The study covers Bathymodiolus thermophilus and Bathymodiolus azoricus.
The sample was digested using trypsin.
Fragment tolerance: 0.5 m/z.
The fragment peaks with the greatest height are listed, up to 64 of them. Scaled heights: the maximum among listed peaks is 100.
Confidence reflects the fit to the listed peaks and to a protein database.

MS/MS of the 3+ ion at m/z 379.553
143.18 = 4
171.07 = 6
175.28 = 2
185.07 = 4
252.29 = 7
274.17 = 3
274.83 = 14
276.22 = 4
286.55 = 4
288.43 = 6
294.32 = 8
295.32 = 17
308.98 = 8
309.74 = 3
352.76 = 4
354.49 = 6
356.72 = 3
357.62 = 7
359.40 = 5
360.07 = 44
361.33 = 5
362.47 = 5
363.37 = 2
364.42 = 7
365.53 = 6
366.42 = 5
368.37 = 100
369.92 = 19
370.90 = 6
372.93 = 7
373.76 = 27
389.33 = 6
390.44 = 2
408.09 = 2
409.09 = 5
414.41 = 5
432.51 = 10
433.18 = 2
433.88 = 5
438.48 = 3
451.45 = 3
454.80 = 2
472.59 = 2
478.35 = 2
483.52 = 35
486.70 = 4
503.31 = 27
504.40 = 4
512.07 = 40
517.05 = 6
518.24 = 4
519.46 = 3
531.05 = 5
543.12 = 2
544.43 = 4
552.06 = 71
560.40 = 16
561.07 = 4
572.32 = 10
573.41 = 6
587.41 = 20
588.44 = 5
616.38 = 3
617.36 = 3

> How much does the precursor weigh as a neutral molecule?
From (m/z − 1.00728) × 3 we get 1135.637 Da.

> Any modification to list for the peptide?
Nope.

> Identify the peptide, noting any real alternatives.
  NGVHIINLEK | very high, 99%

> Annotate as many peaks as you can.
y2 (276.22); y3 (389.33); y4 (503.31); y8++ (483.52); y9++ (512.07); y5++ or b6-H2O++ (308.98); parent-H2O+++ (373.76); y4 M+1 (504.40)

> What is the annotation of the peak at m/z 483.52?
m/z 483.52 = y8++; the last 8 residues (VHIINLEK), charge 2+.

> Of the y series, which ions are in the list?
y2, y3, y4, y8 and y9.

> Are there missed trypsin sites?
Zero missed sites.